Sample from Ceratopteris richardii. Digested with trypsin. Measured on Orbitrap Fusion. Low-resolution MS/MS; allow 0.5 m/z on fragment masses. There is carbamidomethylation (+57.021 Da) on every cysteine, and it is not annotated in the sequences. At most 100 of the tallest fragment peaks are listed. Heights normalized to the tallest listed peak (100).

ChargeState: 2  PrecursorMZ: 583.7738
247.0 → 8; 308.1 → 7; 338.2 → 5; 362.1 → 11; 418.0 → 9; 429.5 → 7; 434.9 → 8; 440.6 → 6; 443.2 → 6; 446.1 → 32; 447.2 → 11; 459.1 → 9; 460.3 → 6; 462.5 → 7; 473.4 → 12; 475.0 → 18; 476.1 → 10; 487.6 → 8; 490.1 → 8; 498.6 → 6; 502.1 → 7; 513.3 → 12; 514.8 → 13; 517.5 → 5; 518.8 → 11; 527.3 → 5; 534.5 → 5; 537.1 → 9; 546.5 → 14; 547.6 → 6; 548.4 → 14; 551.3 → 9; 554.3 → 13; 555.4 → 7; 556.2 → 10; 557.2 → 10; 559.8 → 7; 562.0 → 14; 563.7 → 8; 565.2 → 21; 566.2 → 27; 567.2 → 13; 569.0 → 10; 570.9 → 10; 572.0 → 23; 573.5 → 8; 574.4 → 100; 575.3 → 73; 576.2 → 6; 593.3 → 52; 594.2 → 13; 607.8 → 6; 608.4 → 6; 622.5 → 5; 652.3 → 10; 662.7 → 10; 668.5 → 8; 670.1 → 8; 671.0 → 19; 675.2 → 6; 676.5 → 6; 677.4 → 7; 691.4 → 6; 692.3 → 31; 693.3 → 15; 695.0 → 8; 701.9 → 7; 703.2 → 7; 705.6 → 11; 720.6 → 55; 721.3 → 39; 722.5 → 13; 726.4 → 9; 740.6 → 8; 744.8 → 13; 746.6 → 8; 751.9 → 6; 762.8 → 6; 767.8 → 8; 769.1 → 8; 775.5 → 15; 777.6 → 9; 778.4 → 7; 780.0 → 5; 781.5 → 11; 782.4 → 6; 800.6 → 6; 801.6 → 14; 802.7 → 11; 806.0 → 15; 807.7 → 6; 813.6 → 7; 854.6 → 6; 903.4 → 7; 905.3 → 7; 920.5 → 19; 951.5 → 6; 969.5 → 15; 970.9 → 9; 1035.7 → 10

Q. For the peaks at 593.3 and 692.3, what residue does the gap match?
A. The match is valine (V): gap 99.0, residue mass 99.1.

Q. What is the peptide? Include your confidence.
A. MDDLVFPSDK 0.99

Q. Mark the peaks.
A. b2 at 247.0 | b3 at 362.1 | y4 at 446.1 | b5-H2O at 556.2 | y5 at 593.3 | y5+i at 594.2 | y6 at 692.3 | y6+i at 693.3 | b6 at 721.3 | b6+i at 722.5 | b8 at 905.3 | y8 at 920.5